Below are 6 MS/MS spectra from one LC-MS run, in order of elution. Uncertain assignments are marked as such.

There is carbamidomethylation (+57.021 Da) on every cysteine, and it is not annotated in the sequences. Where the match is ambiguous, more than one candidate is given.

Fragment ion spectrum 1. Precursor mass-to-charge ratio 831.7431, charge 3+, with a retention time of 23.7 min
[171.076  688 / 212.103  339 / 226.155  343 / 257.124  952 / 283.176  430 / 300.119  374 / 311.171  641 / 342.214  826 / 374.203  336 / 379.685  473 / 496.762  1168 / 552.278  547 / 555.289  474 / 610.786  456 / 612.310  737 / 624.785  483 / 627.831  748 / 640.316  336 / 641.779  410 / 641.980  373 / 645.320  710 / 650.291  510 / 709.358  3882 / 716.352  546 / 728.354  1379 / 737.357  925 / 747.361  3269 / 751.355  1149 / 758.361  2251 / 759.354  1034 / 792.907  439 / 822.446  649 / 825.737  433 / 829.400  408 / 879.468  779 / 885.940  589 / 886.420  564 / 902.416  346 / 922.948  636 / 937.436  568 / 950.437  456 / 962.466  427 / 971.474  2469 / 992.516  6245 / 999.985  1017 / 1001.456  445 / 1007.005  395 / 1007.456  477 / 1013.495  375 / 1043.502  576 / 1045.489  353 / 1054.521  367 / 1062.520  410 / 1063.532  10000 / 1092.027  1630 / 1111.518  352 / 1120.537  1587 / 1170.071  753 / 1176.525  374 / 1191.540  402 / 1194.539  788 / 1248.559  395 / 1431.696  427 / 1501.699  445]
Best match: GPVGPSGPP(ox)GKDGTSGHP(ox)GPIGP(ox)P(ox)GPR
ID confidence: 35%
Runners-up: GPVGPSGPP(ox)GKDGTSGHP(ox)GPIGPP(ox)GP(ox)R - 35%
The doubt is over which residue is modified.
Observed mass: 2492.207 Da
Ions assigned, assuming the first: 171.076 = P(ox)G internal, 226.155 = a3, 283.176 = a4, 311.171 = b4, 496.762 = y10++, 552.278 = b7, 555.289 = y5, 612.310 = y6, 716.352 = y15++, 747.361 = y24+++, 751.355 = b17++, 822.446 = y8, 825.737 = precursor-H2O+++, 829.400 = y17-NH3++, 879.468 = y9, 922.948 = y19++, 962.466 = y20-H2O++, 971.474 = y20++, 992.516 = y10, 999.985 = y21++, 1043.502 = y22++, 1045.489 = b12-NH3, 1062.520 = b12, 1092.027 = y23++, 1111.518 = b25++, 1120.537 = y24++, 1170.071 = y25++, 1431.696 = y15, 1501.699 = b17

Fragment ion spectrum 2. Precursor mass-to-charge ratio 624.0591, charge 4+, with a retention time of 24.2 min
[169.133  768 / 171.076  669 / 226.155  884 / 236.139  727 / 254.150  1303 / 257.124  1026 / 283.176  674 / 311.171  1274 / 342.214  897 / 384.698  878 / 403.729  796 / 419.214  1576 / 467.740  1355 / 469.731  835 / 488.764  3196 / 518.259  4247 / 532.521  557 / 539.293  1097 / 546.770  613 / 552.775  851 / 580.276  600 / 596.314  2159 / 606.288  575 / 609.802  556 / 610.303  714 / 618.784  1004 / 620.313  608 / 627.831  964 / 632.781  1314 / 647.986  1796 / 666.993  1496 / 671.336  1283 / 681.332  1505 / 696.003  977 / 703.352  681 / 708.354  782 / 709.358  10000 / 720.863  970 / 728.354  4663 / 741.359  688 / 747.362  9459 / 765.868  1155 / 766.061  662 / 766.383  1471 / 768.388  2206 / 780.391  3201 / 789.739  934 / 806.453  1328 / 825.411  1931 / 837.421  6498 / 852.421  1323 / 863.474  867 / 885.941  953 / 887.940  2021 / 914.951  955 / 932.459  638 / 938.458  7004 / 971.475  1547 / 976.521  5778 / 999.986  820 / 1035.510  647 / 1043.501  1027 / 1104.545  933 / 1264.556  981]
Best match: GPVGPSGP(ox)P(ox)GKDGTSGHP(ox)GPIGPP(ox)GPR
ID confidence: 65%
Observed mass: 2492.207 Da
Ions assigned: 171.076 = GP(ox) internal, 226.155 = a3, 236.139 = b3-H2O, 254.150 = b3, 283.176 = a4, 311.171 = b4, 403.729 = y8++, 488.764 = y10++, 539.293 = y5, 596.314 = y6, 609.802 = y26++++, 610.303 = y19+++, 620.313 = y13-H2O++, 647.986 = y20+++, 666.993 = y21+++, 671.336 = y14-NH3++, 696.003 = y22+++, 708.354 = y15++, 728.354 = y23+++, 741.359 = b25+++, 747.362 = y24+++, 765.868 = y16++, 780.391 = y25+++, 806.453 = y8, 863.474 = y9, 914.951 = y19++, 971.475 = y20++, 976.521 = y10, 999.986 = y21++, 1043.501 = y22++

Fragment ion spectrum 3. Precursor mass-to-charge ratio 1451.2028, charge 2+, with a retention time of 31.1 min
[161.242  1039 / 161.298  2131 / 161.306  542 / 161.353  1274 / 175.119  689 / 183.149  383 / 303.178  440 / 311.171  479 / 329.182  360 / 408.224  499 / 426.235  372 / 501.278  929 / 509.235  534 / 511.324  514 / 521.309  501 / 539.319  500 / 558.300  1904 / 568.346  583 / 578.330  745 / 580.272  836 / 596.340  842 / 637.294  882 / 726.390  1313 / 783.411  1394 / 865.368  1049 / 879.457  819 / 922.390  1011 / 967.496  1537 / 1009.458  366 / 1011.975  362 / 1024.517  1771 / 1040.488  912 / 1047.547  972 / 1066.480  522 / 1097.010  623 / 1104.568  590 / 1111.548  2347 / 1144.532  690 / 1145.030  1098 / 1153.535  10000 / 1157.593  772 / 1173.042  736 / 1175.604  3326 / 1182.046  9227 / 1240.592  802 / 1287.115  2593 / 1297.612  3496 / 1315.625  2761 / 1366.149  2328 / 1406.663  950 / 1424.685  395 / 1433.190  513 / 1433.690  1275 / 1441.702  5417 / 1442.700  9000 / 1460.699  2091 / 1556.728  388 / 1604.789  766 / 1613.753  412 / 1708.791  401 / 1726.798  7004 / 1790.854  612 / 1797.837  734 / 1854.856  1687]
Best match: no confident match
Observed mass: 2900.391 Da

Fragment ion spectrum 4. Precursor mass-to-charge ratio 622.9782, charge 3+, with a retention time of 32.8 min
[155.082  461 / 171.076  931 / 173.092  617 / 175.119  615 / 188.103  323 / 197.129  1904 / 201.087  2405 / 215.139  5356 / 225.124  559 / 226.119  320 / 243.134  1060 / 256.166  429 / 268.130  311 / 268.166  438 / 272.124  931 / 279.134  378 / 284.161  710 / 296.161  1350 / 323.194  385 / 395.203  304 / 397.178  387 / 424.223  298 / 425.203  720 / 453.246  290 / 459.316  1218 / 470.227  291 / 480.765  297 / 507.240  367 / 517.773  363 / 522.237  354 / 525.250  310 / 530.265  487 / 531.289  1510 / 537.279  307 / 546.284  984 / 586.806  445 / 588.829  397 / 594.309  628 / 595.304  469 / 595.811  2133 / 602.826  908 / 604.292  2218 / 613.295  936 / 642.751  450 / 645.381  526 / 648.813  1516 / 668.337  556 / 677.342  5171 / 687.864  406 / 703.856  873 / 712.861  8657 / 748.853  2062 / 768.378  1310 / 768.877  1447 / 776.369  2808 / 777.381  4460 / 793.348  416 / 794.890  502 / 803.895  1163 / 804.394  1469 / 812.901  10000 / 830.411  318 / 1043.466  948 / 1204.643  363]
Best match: EIAEAYETLSDAN(deam)RRK
ID confidence: 98%
Calculated monoisotopic mass: 1865.9119 Da
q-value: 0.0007
Organism: Homo sapiens
Observed mass: 1865.913 Da
Ions assigned: 173.092 = AE-CO internal, 201.087 = AE internal, 215.139 = a2, 225.124 = b2-H2O, 243.134 = b2, 272.124 = AEA internal, 296.161 = b3-H2O, 323.194 = y5++, 424.223 = y7++, 425.203 = b4-H2O, 459.316 = y3, 480.765 = y8++, 531.289 = y9++, 586.806 = y10-H2O++, 595.811 = y10++, 645.381 = y5, 668.337 = y11-H2O++, 677.342 = y11++, 703.856 = y12-H2O++, 712.861 = y12++, 768.378 = y13-H2O++, 768.877 = y13-H2O++ M+1, 777.381 = y13++, 803.895 = y14-H2O++, 804.394 = y14-NH3++, 812.901 = y14++, 830.411 = y7-NH3

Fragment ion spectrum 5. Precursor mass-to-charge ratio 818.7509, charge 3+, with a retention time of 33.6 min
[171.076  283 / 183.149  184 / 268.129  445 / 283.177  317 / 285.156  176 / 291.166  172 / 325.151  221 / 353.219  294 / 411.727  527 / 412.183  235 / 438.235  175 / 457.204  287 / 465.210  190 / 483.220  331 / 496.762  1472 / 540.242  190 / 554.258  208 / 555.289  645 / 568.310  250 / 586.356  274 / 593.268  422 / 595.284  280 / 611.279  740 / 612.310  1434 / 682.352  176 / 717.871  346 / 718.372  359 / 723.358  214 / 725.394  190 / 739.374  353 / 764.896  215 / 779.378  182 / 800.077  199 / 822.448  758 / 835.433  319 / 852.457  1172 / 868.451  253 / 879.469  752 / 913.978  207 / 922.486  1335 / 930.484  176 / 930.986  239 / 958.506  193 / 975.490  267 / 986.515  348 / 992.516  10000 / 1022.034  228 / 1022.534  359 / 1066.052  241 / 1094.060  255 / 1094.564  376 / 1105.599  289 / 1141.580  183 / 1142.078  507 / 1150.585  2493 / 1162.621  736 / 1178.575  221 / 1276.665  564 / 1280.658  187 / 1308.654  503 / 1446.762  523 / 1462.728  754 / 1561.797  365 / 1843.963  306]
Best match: GPP(ox)GSAGAPGKDGLNGLP(ox)GPIGP(ox)P(ox)GPR
ID confidence: 35%
Runners-up: GPP(ox)GSAGAPGKDGLNGLP(ox)GPIGPP(ox)GP(ox)R - 35%
The doubt is over which residue is modified.
Observed mass: 2453.231 Da
Ions assigned, assuming the first: 171.076 = P(ox)G internal, 268.129 = b3, 283.177 = PGK internal, 285.156 = GLN internal, 325.151 = b4, 411.727 = y8++, 412.183 = b5, 438.235 = P(ox)GPIG internal, 457.204 = P(ox)GSAGA internal, 465.210 = b6-H2O, 483.220 = b6, 496.762 = y10++, 540.242 = b7, 555.289 = y5, 568.310 = PGKDGL internal, 593.268 = b8-H2O, 595.284 = y6-NH3, 611.279 = b8, 612.310 = y6, 723.358 = b17-NH3++, 725.394 = y7, 822.448 = y8, 879.469 = y9, 913.978 = y19-NH3++, 922.486 = y19++, 975.490 = y10-NH3, 986.515 = y21++, 992.516 = y10, 1022.034 = y22++, 1022.534 = y22++ M+1, 1094.060 = y24++, 1094.564 = y24++ M+1, 1105.599 = y11, 1141.580 = y25-H2O++, 1142.078 = y25-NH3++, 1150.585 = y25++, 1162.621 = y12, 1178.575 = b14, 1276.665 = y13, 1446.762 = y15, 1462.728 = b17, 1561.797 = y16, 1843.963 = y19

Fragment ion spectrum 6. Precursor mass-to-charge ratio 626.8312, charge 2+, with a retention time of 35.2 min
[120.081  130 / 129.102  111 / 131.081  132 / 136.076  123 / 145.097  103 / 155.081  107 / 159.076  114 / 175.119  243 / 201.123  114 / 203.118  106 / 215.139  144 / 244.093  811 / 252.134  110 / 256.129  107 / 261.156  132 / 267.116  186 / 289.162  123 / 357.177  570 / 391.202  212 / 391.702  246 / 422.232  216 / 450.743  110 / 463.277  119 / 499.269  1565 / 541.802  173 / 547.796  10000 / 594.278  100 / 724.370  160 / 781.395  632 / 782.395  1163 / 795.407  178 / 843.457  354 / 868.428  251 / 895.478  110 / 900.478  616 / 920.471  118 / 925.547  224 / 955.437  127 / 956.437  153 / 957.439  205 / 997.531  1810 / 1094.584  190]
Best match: SAPPGPSEELLR
ID confidence: 99%
Calculated monoisotopic mass: 1251.6459 Da
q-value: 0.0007
Organism: Homo sapiens
Observed mass: 1251.648 Da
Ions assigned: 131.081 = a2, 155.081 = PG internal, 159.076 = b2, 175.119 = y1, 252.134 = PPG internal, 256.129 = b3, 422.232 = y7++, 450.743 = y8++, 499.269 = y9++, 547.796 = y10++, 843.457 = y7, 900.478 = y8, 997.531 = y9, 1094.584 = y10

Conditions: Origin (species): Homo sapiens. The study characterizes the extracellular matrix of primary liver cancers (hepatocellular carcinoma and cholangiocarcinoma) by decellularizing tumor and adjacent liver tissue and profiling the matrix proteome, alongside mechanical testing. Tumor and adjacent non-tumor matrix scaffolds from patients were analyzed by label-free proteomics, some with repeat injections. The digesting enzyme was trypsin. Mass spectrometer: Orbitrap Fusion Lumos. Fragmentation method: HCD.